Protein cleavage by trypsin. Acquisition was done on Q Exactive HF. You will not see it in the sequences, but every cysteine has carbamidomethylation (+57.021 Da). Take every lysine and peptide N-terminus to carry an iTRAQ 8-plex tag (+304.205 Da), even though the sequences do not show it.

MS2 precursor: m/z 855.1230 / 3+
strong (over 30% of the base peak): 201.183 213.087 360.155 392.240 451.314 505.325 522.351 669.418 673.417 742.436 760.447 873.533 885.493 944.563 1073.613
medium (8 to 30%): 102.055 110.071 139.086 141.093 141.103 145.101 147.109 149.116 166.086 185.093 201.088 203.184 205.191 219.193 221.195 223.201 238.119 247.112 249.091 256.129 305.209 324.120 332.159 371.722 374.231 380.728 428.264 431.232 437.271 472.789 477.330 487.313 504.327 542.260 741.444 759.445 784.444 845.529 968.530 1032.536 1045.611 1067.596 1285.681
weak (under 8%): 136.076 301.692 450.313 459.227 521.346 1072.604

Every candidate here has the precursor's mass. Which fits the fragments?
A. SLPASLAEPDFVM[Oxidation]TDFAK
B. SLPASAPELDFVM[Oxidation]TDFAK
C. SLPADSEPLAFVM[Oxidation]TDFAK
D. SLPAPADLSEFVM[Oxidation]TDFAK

SLPASLAEPDFVM[Oxidation]TDFAK, choice A. Per candidate, the matched b and y ions number 14 for A, 11 for B, 10 for C and 10 for D.

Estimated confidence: confident
Annotated peaks: 505.325 is b2, 213.087 is int PD, 1073.613 is b8, 760.447 is b5, 742.436 is b5-H2O, 451.314 is y1, 360.155 is int PDF, 873.533 is b6, 392.240 is b1, 944.563 is b7, 522.351 is y2, 669.418 is y3, 673.417 is b4, 885.493 is y5, 487.313 is b2-H2O, 477.330 is a2, 968.530 is y6-CH4SO, 238.119 is int PAS-H2O, 784.444 is y4, 305.209 is whole tag, 1285.681 is b10, 1032.536 is y6, 1045.611 is a8, 102.055 is immonium E, 249.091 is int M[Oxidation]T, 256.129 is int PAS, 1067.596 is y7-CH4SO, 845.529 is a6